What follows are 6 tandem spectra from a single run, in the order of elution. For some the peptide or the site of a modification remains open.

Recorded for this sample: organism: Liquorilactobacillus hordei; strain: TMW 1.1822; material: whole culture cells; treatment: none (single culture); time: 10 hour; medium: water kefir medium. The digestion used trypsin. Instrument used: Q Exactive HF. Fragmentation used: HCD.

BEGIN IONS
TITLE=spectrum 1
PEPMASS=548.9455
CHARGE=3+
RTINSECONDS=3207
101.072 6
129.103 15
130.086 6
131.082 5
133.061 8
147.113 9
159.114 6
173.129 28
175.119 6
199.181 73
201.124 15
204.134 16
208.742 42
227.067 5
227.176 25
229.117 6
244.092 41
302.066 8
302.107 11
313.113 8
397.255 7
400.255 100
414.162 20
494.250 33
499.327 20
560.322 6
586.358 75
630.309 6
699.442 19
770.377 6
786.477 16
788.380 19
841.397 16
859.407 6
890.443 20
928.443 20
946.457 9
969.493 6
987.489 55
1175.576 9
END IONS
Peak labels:
ion	m/z
y1 +K	147.113
y3 +HI	397.255
y4 +Y	560.322
y7 +N(deam)TN	890.443
y8 +P	987.489
y8²⁺	494.250
y10 +ST	1175.576
b2 +LL	227.176
y1-H2O	129.103
y1-NH3	130.086
y8-H2O	969.493
a2	199.181
imm Q	101.072
Putative peptide: LLDQSTPN(deam)TNYHIK
ID confidence: possible, 55%
Also possible: LLDQSTPNTN(deam)YHIK (possible, 40%)
The site of the modification is ambiguous.

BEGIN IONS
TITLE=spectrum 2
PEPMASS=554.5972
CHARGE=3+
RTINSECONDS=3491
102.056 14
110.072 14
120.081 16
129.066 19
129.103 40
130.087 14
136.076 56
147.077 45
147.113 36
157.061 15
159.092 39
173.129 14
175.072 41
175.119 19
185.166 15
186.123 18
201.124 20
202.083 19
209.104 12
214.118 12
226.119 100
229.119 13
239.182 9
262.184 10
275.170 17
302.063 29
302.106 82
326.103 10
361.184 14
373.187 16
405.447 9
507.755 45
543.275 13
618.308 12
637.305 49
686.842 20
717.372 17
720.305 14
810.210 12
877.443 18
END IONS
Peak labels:
ion	m/z
y1 +K	147.113
y3 +GA	275.170
y8	877.443
y9²⁺ +H	507.755
y10²⁺ +A	543.275
y12²⁺ +GM	637.305
y13²⁺ +V	686.842
b2 +SS	175.072
y1-H2O	129.103
y1-NH3	130.087
y2-NH3	201.124
b2-H2O	157.061
a2	147.077
imm E	102.056
imm H	110.072
Putative peptide: SSNVGMAHLEQTMGAK via the M+1 peak
ID confidence: confident, 98%
Protein match: Penicillin-binding protein (BSQ49_07500, A0A3S6QQS6); Protein's organism: Liquorilactobacillus hordei; Residues whose order the peaks leave open: G5-M6, L9-M13, G14-A15

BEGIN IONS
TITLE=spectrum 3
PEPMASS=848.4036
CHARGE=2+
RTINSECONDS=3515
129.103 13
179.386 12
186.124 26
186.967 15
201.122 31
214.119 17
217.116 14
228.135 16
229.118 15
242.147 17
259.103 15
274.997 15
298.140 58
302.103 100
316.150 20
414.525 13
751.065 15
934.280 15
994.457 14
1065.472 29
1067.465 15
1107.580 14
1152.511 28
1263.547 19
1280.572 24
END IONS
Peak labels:
ion	m/z
y10	1065.472
y11 +S	1152.511
y12 +Q	1280.572
b2 +DL	229.118
b3 +S	316.150
y12-NH3	1263.547
b3-H2O	298.140
a2	201.122
int VQ	228.135
Putative peptide: DLSVQSANSTLSDSDR via the M+1 peak
ID confidence: probable, 90%
Protein match: Flagellin (BSQ49_10770, A0A3Q8CEH5); Protein's organism: Liquorilactobacillus hordei; Residues whose order the peaks leave open: D1-L2, A7-R16

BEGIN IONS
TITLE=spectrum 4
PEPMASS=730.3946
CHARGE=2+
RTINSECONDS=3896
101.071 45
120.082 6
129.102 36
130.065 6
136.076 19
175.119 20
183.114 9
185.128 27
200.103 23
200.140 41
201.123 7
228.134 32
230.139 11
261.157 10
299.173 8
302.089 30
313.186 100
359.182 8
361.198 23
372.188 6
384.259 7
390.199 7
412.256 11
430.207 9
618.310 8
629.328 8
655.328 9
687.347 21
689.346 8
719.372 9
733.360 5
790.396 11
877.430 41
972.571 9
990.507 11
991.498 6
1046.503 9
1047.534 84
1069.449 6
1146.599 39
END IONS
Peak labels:
ion	m/z
y2 +NK	261.157
y3 +E	390.199
y5 +DI	618.310
y6 +A	689.346
y7 +T	790.396
y8 +S	877.430
y9 +L	990.507
y10 +G	1047.534
y11 +V	1146.599
b2 +IA	185.128
b3 +Q	313.186
b4 +V	412.256
y1-H2O	129.102
y3-H2O	372.188
y8-H2O²⁺	430.207
y12-NH3²⁺	629.328
a4	384.259
int LS-H2O	183.114
int AQ	200.103
int QV-CO	200.140
int LS	201.123
int QV	228.134
int AQV	299.173
imm Q	101.071
Putative peptide: IAQVGLSTADIENK via the M+1 peak
ID confidence: confident, 99%
Protein match: Pyridine nucleotide-disulfide oxidoreductase (BSQ49_09190, A0A3Q8CKN7); Protein's organism: Liquorilactobacillus hordei; Residues whose order the peaks leave open: I1-A2, D10-I11, N13-K14

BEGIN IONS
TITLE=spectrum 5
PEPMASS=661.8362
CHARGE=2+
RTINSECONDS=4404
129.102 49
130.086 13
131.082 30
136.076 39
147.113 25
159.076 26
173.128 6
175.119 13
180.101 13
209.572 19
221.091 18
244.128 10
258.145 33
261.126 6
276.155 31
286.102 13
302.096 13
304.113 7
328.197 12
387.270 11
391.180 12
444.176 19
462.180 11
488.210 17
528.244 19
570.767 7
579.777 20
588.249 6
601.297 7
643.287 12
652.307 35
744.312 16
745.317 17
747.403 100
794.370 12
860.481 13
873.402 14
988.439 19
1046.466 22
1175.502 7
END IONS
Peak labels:
ion	m/z
y1 +K	147.113
y6	747.403
y7 +I	860.481
b2 +SA	159.076
b5 +SDT	462.180
y1-H2O	129.102
y1-NH3	130.086
b5-H2O	444.176
a2	131.082
int SDT-H2O	286.102
int SDT	304.113
int PFNE	488.210
int PFNEI	601.297
Putative peptide: SASDTIPFNEIK via the M+1 peak
ID confidence: likely, 80%

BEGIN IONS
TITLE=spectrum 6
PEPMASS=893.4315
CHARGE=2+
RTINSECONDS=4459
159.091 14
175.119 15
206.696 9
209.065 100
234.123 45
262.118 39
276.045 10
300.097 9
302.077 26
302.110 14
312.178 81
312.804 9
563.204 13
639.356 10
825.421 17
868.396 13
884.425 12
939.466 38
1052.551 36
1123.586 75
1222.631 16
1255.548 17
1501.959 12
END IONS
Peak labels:
ion	m/z
y1 +R	175.119
y2 +H	312.178
y5 +VLD	639.356
y7 +GE	825.421
y8 +N	939.466
y9 +L	1052.551
y10 +A	1123.586
b2 +NF	262.118
b5 +DGE	563.204
a2	234.123
parent-NH3²⁺	884.425
Putative peptide: NFDGEVALNGEVLDHR via the M+1 peak
ID confidence: confident, 99%
Protein match: ABC transporter ATP-binding protein (BSQ49_00855, A0A3S6QRM8); Protein's organism: Liquorilactobacillus hordei; Residues whose order the peaks leave open: N1-F2, D3-E5, G10-E11, V12-D14